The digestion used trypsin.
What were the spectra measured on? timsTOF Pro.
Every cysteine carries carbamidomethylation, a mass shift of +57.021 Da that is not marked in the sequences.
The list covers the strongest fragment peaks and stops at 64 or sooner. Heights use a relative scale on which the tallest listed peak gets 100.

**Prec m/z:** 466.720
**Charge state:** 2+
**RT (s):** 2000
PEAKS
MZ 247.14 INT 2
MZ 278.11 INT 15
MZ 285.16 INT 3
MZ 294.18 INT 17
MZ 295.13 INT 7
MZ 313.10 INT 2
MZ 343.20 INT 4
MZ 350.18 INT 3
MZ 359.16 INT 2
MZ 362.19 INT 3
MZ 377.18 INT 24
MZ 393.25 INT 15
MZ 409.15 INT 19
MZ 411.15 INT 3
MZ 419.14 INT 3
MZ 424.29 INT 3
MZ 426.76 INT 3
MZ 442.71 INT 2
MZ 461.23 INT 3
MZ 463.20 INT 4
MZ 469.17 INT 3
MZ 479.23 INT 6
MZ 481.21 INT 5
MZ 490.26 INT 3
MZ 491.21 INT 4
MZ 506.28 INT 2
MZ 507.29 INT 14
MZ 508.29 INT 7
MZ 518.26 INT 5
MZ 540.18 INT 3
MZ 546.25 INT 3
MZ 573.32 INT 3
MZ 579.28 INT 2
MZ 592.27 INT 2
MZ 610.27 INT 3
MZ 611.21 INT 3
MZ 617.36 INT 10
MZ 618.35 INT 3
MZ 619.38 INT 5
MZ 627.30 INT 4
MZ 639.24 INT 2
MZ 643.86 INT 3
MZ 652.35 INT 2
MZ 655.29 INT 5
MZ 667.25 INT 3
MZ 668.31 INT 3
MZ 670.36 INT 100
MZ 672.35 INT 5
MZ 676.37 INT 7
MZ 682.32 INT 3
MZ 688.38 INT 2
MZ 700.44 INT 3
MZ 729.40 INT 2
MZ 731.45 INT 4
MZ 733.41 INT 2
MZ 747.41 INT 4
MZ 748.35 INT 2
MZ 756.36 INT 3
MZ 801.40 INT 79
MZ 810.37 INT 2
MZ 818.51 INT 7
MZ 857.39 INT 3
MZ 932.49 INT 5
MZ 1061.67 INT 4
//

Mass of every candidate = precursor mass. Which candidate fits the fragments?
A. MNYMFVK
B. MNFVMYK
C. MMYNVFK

Best fit: C
Matched b and y ion counts: 3 for A, 1 for B and 5 for C.

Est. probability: 0.99
Peak identities: 247.14 (internal VF); 278.11 (internal YN); 294.18 (y2); 377.18 (internal YNV); 393.25 (y3); 409.15 (internal MYN); 490.26 (y4-NH3); 507.29 (y4); 670.36 (y5); 801.40 (y6)